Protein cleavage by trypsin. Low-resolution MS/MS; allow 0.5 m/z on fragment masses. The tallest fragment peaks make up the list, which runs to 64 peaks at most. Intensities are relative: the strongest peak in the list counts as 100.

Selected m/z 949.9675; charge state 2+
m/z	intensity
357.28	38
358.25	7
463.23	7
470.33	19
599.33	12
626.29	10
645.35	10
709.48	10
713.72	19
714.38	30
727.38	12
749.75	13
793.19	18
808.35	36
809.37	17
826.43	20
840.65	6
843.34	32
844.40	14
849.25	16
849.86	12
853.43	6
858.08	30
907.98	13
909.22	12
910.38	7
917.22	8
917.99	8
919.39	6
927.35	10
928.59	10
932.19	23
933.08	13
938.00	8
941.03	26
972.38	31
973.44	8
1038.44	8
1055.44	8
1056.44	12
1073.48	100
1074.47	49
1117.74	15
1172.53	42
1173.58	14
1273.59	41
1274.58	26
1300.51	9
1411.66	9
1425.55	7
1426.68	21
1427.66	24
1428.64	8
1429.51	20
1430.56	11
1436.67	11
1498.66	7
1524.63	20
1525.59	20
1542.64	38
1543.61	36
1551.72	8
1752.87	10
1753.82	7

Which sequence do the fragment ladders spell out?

The precursor m/z of 949.9675 at charge 2+ translates to a neutral mass of 1897.920 Da.

y ions, from the C-terminus, starting at water plus a proton (19.018):
y? 357.28: +338.26 = residues not identified by this step
y? 470.33: +113.05 = L/I
y? 599.33: +129.00 = E
y? 714.38: +115.05 = D
y? 843.34: +128.96 = E
y? 972.38: +129.04 = E
y? 1073.48: +101.10 = T
y? 1172.53: +99.05 = V
y? 1273.59: +101.06 = T
y? 1436.67: +163.08 = Y
y? 1551.72: +115.05 = D
What remains between the final y ion and the whole peptide (MH+)? 347.21 = residues not identified by this step

b series, read from the N-terminus, starting from a proton (1.007):
b? 463.23: +462.22 = residues not identified by this step
b? 626.29: +163.06 = Y
b? 727.38: +101.09 = T
b? 826.43: +99.05 = V
b? 927.35: +100.92 = T
b? 1056.44: +129.09 = E
b? 1300.51: +244.07 = a gap (could be D + E, or F + P, or L/I + M, or M(+15.99) + P, in either order)
b? 1429.51: +129.00 = E
b? 1542.64: +113.13 = L/I
b? 1752.87: +210.23 = a gap (could be L/I + P, in either order)
Beyond the last b ion, up to the whole peptide (MH+, less water): 128.05 = K/Q

What the steps support is (347.21 Da)DYTVTEEDEL(210.23 Da)(K/Q); they leave the rest open. Each L may be isoleucine.

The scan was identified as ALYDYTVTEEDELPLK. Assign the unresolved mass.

Gap 347.21 -> ALY (347.185)
Gap 210.23 -> PL (210.137)
The peptide's calculated mass is 1897.920 Da.

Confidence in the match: confident
Labelled peaks: [(357.28, "y3"), (358.25, "y3 M+1"), (463.23, "b4"), (470.33, "y4"), (599.33, "y5"), (626.29, "b5"), (714.38, "y6"), (727.38, "b6"), (808.35, "b7-H2O"), (809.37, "b7-H2O M+1"), (826.43, "b7"), (843.34, "y7"), (844.40, "y7 M+1"), (858.08, "y14++"), (927.35, "b8"), (941.03, "parent-H2O++"), (972.38, "y8"), (973.44, "y8 M+1"), (1038.44, "b9-H2O"), (1055.44, "y9-H2O"), (1056.44, "b9"), (1073.48, "y9"), (1074.47, "y9 M+1"), (1172.53, "y10"), (1173.58, "y10 M+1"), (1273.59, "y11"), (1274.58, "y11 M+1"), (1300.51, "b11"), (1429.51, "b12"), (1430.56, "b12 M+1"), (1436.67, "y12"), (1524.63, "b13-H2O"), (1525.59, "b13-H2O M+1"), (1542.64, "b13"), (1543.61, "b13 M+1"), (1551.72, "y13"), (1752.87, "b15"), (1753.82, "b15 M+1")]